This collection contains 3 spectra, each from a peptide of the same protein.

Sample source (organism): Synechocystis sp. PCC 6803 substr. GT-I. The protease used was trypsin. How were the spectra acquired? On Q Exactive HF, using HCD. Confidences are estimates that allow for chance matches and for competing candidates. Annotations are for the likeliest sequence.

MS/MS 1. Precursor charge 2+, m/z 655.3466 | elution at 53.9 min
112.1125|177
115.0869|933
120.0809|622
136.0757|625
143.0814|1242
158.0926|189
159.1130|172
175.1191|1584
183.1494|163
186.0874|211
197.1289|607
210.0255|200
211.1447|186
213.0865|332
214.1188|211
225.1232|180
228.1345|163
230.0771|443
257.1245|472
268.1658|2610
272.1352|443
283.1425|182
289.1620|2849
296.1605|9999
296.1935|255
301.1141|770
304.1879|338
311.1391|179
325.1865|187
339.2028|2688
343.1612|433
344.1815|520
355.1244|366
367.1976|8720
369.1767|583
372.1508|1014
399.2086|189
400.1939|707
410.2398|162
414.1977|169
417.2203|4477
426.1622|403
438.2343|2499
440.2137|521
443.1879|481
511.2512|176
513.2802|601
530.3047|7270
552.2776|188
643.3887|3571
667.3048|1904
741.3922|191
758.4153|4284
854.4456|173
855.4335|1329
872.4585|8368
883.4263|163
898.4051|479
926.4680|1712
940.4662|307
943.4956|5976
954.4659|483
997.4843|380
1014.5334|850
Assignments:
mz,ion
296.1605,b3
367.1976,b4
872.4585,y7
530.3047,y4
943.4956,y8
417.2203,y3
758.4153,y6
643.3887,y5
289.1620,y2
339.2028,a4
268.1658,a3
438.2343,b5
667.3048,b7
926.4680,y8-NH3
175.1191,y1
855.4335,y7-NH3
143.0814,internal AA
372.1508,internal AAND
115.0869,internal AA-CO
1014.5334,y9
301.1141,internal AND
400.1939,y3-NH3
197.1289,a2
513.2802,y4-NH3
257.1245,internal AAN
230.0771,internal ND
272.1352,y2-NH3
343.1612,internal NDI
186.0874,internal AN
214.1188,internal AAA
741.3922,y6-NH3
399.2086,y3-H2O
158.0926,y1-NH3
552.2776,b6
225.1232,b2
854.4456,y7-H2O
414.1977,internal ANDI
410.2398,a5
Best candidate: (pyro)-QLAAANDILQNR [0.99]

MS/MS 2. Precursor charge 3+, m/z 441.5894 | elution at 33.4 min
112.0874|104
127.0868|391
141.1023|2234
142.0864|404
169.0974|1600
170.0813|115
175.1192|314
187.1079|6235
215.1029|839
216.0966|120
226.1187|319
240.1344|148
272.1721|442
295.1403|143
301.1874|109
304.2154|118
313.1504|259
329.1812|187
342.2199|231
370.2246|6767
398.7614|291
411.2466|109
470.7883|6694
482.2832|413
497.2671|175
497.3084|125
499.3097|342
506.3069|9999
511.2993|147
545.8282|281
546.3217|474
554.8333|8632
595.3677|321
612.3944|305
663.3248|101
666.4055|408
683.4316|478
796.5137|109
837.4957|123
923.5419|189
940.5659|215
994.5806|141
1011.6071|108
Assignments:
mz,ion
506.3069,y10++
554.8333,y11++
370.2246,y11+++
470.7883,y9++
187.1079,a2
141.1023,internal PA-CO
169.0974,internal PA
215.1029,b2
683.4316,y6
546.3217,y11-NH3++
272.1721,y2
482.2832,y4-NH3
666.4055,y6-NH3
499.3097,y4
595.3677,y5-NH3
226.1187,internal PAG
175.1192,y1
612.3944,y5
398.7614,y7++
545.8282,y11-H2O++
313.1504,internal PAGS
342.2199,y6++
940.5659,y9
923.5419,y9-NH3
329.1812,internal AGSL
994.5806,y10-NH3
216.0966,internal AGS
796.5137,y7
411.2466,y3-NH3
1011.6071,y10
112.0874,immonium R-NH3
Best candidate: DVPAGSLAIARPR [0.99]

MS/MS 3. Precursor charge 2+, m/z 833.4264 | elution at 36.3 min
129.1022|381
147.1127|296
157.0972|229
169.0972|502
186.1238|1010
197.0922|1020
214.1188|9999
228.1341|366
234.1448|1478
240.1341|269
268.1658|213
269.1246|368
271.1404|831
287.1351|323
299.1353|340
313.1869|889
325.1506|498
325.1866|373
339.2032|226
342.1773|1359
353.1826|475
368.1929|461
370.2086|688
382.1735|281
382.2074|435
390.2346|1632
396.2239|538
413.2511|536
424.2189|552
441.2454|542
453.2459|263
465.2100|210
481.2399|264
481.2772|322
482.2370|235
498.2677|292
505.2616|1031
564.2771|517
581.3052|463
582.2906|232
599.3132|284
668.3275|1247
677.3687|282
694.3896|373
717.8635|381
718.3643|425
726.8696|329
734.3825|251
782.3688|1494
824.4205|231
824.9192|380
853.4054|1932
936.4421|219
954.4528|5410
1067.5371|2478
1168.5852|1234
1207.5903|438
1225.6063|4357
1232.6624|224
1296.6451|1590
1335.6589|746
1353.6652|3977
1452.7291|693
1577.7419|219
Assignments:
mz,ion
214.1188,b2
954.4528,y9
1225.6063,y12
1353.6652,y14
1067.5371,y10
853.4054,y8
390.2346,y4
1296.6451,y13
782.3688,y7
234.1448,y2
342.1773,internal NVGA
668.3275,y6
1168.5852,y11
505.2616,y5
197.0922,b2-NH3
186.1238,a2
313.1869,b3
271.1404,internal NVG
1335.6589,y14-H2O
1452.7291,y15
370.2086,b4
424.2189,b5-NH3
441.2454,b5
413.2511,a5
353.1826,b4-NH3
581.3052,b7-H2O
1207.5903,y12-H2O
718.3643,y15-H2O++ isotope
717.8635,y15-H2O++
129.1022,y1-H2O
824.9192,parent-NH3++
694.3896,b8-H2O
269.1246,internal TAN-H2O
228.1341,internal VGA
726.8696,y15++
287.1351,internal TAN
147.1127,y1
498.2677,b6
599.3132,b7
481.2399,b6-NH3
582.2906,b7-NH3
824.4205,parent-H2O++
157.0972,internal VG
936.4421,y9-H2O
Best candidate: VNVGAGTITANYDGVSK [0.98]

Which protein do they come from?
Bifunctional protein GlmU (glmU, Q55504).

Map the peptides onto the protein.
QLAAANDILQNR (228-239), VNVGAGTITANYDGVSK (372-388), DVPAGSLAIARPR (426-438).

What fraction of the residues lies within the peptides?
Out of 456 residues, 42; that is 9%.